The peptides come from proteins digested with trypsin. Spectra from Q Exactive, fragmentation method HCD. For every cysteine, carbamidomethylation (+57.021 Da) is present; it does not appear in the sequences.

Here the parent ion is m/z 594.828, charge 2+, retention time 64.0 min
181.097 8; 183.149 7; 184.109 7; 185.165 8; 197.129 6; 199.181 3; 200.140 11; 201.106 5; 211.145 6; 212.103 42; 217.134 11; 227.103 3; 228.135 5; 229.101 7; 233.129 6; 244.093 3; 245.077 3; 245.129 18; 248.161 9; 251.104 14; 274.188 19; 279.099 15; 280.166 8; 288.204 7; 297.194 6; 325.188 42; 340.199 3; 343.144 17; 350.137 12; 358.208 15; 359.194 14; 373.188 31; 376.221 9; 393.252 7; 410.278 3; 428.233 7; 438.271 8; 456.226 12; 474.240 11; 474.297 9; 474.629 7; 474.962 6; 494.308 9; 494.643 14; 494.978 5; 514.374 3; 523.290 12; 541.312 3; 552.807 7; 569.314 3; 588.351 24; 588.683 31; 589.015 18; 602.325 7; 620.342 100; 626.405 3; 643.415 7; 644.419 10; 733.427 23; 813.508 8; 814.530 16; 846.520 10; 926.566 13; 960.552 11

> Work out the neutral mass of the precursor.
Neutral mass = 2 × (m/z − 1.00728) = 1187.641 Da.

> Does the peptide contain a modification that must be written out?
No.

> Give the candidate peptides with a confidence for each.
MPNLLPFQTK [99%]

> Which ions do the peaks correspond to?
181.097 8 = unknown; 183.149 7 = unknown; 184.109 7 = unknown; 185.165 8 = unknown; 197.129 6 = unknown; 199.181 3 = unknown; 200.140 11 = unknown; 201.106 5 = a2; 211.145 6 = unknown; 212.103 42 = unknown; 217.134 11 = unknown; 227.103 3 = unknown; 228.135 5 = unknown; 229.101 7 = b2; 233.129 6 = unknown; 244.093 3 = unknown; 245.077 3 = unknown; 245.129 18 = unknown; 248.161 9 = y2; 251.104 14 = unknown; 274.188 19 = unknown; 279.099 15 = unknown; 280.166 8 = unknown; 288.204 7 = unknown; 297.194 6 = unknown; 325.188 42 = int PNL; 340.199 3 = unknown; 343.144 17 = b3; 350.137 12 = unknown; 358.208 15 = y3-H2O; 359.194 14 = y3-NH3; 373.188 31 = int PFQ; 376.221 9 = y3; 393.252 7 = unknown; 410.278 3 = unknown; 428.233 7 = a4; 438.271 8 = int PNLL; 456.226 12 = b4; 474.240 11 = unknown; 474.297 9 = unknown; 474.629 7 = unknown; 474.962 6 = unknown; 494.308 9 = unknown; 494.643 14 = unknown; 494.978 5 = unknown; 514.374 3 = unknown; 523.290 12 = y4; 541.312 3 = unknown; 552.807 7 = unknown; 569.314 3 = b5; 588.351 24 = unknown; 588.683 31 = unknown; 589.015 18 = unknown; 602.325 7 = y5-H2O; 620.342 100 = y5; 626.405 3 = unknown; 643.415 7 = unknown; 644.419 10 = unknown; 733.427 23 = y6; 813.508 8 = unknown; 814.530 16 = unknown; 846.520 10 = y7; 926.566 13 = unknown; 960.552 11 = y8

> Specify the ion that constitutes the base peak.
The ion y5 accounts for m/z 620.342: the last 5 residues (PFQTK), charge 1+.